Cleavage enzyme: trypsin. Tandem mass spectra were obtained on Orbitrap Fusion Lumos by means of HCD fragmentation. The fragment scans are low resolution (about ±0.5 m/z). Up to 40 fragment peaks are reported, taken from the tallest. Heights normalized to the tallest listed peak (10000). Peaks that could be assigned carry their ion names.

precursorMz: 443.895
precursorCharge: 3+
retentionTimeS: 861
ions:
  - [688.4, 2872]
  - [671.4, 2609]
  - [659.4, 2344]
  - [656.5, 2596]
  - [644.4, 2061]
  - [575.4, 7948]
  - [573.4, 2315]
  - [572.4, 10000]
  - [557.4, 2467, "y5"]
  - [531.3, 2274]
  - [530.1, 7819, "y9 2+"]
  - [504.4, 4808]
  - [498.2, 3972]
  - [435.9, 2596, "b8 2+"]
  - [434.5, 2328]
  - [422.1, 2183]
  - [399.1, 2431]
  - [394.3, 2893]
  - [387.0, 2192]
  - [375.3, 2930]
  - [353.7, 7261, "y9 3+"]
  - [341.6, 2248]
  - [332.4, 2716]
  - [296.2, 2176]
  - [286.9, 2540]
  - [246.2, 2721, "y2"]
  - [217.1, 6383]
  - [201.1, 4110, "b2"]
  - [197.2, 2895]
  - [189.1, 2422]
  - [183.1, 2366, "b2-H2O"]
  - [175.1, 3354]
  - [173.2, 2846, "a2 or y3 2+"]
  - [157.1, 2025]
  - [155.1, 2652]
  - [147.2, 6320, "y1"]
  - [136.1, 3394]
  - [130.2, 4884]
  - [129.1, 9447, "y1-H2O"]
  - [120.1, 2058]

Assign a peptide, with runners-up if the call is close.
EAAPM[Oxidation]EKPDVVK 99%

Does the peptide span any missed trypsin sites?
None present.